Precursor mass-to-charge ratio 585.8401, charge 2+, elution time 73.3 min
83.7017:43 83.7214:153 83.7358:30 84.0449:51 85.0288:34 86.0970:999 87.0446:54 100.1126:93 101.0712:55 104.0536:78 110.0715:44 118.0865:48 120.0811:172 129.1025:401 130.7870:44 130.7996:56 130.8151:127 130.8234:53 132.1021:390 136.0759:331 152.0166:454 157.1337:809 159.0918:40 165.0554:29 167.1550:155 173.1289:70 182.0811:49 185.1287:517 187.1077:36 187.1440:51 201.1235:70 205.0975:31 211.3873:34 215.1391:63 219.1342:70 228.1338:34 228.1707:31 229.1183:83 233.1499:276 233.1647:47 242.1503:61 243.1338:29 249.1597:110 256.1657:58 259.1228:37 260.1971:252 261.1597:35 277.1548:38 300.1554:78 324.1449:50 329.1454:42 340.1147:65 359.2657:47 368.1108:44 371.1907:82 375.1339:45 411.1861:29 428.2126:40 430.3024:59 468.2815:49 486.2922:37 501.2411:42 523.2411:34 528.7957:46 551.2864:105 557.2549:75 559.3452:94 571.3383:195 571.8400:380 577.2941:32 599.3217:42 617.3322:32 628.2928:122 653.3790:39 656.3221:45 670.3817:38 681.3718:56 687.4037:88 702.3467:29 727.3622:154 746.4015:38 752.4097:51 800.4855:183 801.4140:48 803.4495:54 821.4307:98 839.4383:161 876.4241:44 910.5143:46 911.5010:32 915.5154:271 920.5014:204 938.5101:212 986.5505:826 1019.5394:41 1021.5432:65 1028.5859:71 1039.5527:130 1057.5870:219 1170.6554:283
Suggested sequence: ALADLQEAVKL
Match confidence: confident, 99%
Modifications: none
Monoisotopic mass: 1169.6656 Da
Error: +0.0 ppm
Intensity explained: 41%
Backbone bonds with an ion: 9 of 10
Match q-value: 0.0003
Protein: Protein TANC1 (TANC1, Q9C0D5)
Location: 1389-1399
Protein's organism: Homo sapiens
Observed mass: 1169.666 Da
Residues whose order the peaks leave open: A1-L2
Assigned peaks:
mz,ion
84.0449,imm. E-H2O
86.0970,imm. L/I
101.0712,imm. Q
132.1021,y1
157.1337,a2
185.1287,b2
228.1707,a3
256.1657,b3
260.1971,y2
300.1554,int. LAD
329.1454,int. QEA
359.2657,y3
371.1907,b4
428.2126,int. ADLQ
430.3024,y4
559.3452,y5
670.3817,y6-NH3
687.4037,y6
800.4855,y7
915.5154,y8
986.5505,y9
Another precursor seems to contribute: YLGPHIASVTL, 2+, precursor 585.83. Ions: y2 233.1499, b2 277.1548, b6 681.3718, b7 752.4097, b8 839.4383, b9 938.5101, b10 1039.5527

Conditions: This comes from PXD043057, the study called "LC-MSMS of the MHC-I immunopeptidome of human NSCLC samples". The biological material was derived from Homo sapiens. Experimental condition: material: lung tumor tissue; clinical group: non-small cell lung carcinoma; extract: MHC class I immunoprecipitation (W6/32), eluted peptides. Protease: none. Source instrument: orbitrap.